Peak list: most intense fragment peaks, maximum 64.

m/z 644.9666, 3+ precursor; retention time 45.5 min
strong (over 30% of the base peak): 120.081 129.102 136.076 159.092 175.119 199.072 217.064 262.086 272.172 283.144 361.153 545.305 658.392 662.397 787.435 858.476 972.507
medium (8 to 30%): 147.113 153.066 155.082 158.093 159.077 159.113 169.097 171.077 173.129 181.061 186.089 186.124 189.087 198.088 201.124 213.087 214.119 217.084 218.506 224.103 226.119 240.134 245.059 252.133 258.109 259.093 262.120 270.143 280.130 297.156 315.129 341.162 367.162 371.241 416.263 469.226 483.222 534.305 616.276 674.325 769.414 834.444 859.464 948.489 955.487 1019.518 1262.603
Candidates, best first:
  M(+15.99)NVYFNEANGDKYVPR (confidence 99%)
Modified residues: oxidation on M1 | Molecular formula: C85H125N23O27S | Share of listed intensity explained: 38% | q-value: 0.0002
Fragment annotation:
Imm-F 120.081
Imm-Y 136.076
y1-17 158.093
y1 175.119
y3(2+) 186.124
b2-64 198.088
b2-17 245.059
b2 262.086
y2 272.172
b3-64 297.156
internal NEA 315.129
b3 361.153
y3 371.241
y4 534.305
y5 662.397
y7 834.444
y8 948.489
y9 1019.518
y11 1262.603
Probable second peptide in the scan: ESVNAEIEQLR (2+), giving b2 217.084, y3 416.263, y4 545.305, y5 658.392, y6 787.435, y8 972.507

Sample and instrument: Sample details: material: conidial surface peptides (trypsin shaving); medium: potato dextrose agar. The peptides come from proteins digested with trypsin. For these measurements the instrument was Q Exactive HF.